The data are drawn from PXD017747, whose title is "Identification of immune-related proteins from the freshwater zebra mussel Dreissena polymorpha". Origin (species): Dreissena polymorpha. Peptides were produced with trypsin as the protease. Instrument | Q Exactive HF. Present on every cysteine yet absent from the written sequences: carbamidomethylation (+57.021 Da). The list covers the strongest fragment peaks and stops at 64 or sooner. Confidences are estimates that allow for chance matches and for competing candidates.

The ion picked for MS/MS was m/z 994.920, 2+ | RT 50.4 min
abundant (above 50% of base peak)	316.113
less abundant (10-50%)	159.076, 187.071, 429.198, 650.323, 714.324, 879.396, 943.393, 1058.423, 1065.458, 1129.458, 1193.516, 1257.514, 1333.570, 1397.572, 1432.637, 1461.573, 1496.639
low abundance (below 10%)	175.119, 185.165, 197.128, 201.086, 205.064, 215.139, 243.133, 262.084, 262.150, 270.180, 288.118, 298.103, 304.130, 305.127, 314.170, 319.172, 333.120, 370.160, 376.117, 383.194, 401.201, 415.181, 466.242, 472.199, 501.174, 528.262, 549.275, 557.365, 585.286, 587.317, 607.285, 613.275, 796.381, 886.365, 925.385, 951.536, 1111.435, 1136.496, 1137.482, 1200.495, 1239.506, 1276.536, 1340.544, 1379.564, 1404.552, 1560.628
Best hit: DAEIVGM(ox)GAADGGDTM(ox)FGSR, probability 0.99
Modified residues: oxidation on M7 and oxidation on M16; Chemical formula: C79H125N23O33S2; Matched intensity: 86%; Bonds covered: 17 of 19; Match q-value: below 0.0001; Protein match: Myosin motor domain-containing protein (DPMN_026642, A0A9D4RDQ0); Taxon: Dreissena polymorpha; Measured neutral mass: 1987.825 Da
Ions assigned:
| m/z | ion |
|---|---|
| 159.08 | a2 |
| 175.12 | y1 |
| 187.07 | b2 |
| 201.09 | internal AE |
| 205.06 | internal GM(ox) |
| 215.14 | internal EI-CO |
| 243.13 | internal EI |
| 262.08 | internal GM(ox)G |
| 262.15 | y2 |
| 270.18 | internal IVG |
| 288.12 | a3 |
| 298.10 | b3-H2O |
| 304.13 | internal VGM(ox) |
| 314.17 | internal AEI |
| 316.11 | b3 |
| 319.17 | y3 |
| 333.12 | internal GM(ox)GA |
| 401.20 | a4 |
| 429.20 | b4 |
| 466.24 | y4 |
| 528.26 | b5 |
| 549.28 | y5-CH4SO |
| 585.29 | b6 |
| 613.28 | y5 |
| 650.32 | y6-CH4SO |
| 714.32 | y6 |
| 796.38 | b9-CH4SO |
| 879.40 | y9-CH4SO |
| 886.37 | y8 |
| 925.39 | y9-H2O |
| 943.39 | y9 |
| 1058.42 | y10 |
| 1065.46 | y11-CH4SO |
| 1111.44 | y11-H2O |
| 1129.46 | y11 |
| 1136.50 | y12-CH4SO |
| 1193.52 | y13-CH4SO |
| 1200.50 | y12 |
| 1239.51 | y13-H2O |
| 1257.51 | y13 |
| 1340.54 | y14-CH4SO |
| 1397.57 | y15-CH4SO |
| 1404.55 | y14 |
| 1461.57 | y15 |
| 1496.64 | y16-CH4SO |
| 1560.63 | y16 |